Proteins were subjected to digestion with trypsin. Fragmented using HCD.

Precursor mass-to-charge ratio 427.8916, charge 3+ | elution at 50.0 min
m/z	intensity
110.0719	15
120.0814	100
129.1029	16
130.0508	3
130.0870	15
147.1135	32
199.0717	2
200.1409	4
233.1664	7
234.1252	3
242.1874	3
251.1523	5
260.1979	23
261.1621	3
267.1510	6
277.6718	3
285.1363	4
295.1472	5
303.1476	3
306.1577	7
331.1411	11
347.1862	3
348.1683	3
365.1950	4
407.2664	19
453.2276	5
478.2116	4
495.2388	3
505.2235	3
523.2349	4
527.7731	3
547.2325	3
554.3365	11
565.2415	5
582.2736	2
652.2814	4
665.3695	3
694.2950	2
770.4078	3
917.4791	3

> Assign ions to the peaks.
imm(H) = 110.07; imm(F) = 120.08; y1-H2O = 129.10; y1-NH3 = 130.09; y1 = 147.11; a2 = 200.14; internal FL-CO = 233.17; y2-H2O = 242.19; internal LH = 251.15; y2 = 260.20; internal FL = 261.16; internal FF-CO = 267.15; y4++ = 277.67; internal HF = 285.14; internal FF = 295.15; b3-H2O = 347.19; b3-NH3 = 348.17; b3 = 365.20; y3 = 407.27; b4-NH3 = 495.24; y8++ = 527.77; y4 = 554.34; b5-NH3 = 582.27; y5-H2O = 665.37; y6 = 770.41; y7 = 917.48

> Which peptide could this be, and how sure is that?
NLHFSEFFLK
Certainty: 0.99

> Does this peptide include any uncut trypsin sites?
Zero missed sites.

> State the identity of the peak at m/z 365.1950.
mz=365.1950; ion=b3; description=the first 3 residues (NLH), charge 1+

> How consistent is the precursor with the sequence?
Computed m/z 427.8924, giving -1.9 ppm error.

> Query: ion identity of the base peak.
For m/z 120.0814, the assignment is imm(F): the immonium ion of phenylalanine.